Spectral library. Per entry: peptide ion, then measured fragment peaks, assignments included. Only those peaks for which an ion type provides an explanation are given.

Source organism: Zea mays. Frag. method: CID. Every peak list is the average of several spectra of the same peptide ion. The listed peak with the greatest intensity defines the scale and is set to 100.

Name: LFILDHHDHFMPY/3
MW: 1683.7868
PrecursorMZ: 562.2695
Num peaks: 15
233.160 22 a2
279.128 100 y2
280.136 6 y2 M+1
374.239 20 b3
531.196 7 DHFM internal
564.778 29 b9++
638.307 49 b10++
656.275 4 y10++
694.822 15 b11-H2O++
695.315 6 b11-H2O++ M+1
703.824 48 b11++
712.816 51 y11++
786.357 23 y12++
786.849 23 y12++ M+1
991.492 5 b8
How sure: very strong, 99%